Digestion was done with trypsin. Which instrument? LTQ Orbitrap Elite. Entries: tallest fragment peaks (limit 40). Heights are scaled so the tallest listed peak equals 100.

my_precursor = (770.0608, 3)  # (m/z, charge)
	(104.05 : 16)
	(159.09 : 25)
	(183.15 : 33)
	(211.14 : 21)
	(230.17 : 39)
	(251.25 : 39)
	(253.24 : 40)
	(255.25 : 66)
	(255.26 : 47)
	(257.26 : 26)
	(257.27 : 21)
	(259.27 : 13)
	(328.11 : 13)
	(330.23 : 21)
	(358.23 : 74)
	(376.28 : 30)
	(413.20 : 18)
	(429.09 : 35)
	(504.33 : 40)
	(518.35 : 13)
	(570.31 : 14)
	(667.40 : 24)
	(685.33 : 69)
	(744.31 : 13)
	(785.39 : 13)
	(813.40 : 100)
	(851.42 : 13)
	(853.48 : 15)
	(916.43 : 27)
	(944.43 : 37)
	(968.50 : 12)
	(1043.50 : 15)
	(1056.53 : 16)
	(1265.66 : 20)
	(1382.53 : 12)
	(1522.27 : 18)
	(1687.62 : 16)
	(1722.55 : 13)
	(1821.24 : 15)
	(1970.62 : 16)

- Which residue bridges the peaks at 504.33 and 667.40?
  The gap is 163.07, which matches tyrosine (Y), residue mass 163.06.

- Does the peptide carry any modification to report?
  Yes, namely a TMT 6/10/11-plex tag on the N-terminus and a TMT 6/10/11-plex tag on K15.

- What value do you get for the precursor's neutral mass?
  First m/z − 1.00728, then × 3: 2307.161 Da.

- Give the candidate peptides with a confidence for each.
  (tmt)-QPDDQMVPISDWYQK(tmt), probability 99%

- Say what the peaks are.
  104.05: immonium M, 159.09: immonium W, 183.15: int(PI-CO), 211.14: int(PI), 230.17: intact tag, 328.11: int(PDD), 330.23: a1+, 358.23: b1+, 376.28: y1+, 413.20: int(PISD), 504.33: y2+, 570.31: b3+, 667.40: y3+, 685.33: b4+, 785.39: a5+, 813.40: b5+, 853.48: y4+, 916.43: a6+, 944.43: b6+, 968.50: y5+, 1043.50: b7+, 1265.66: y8+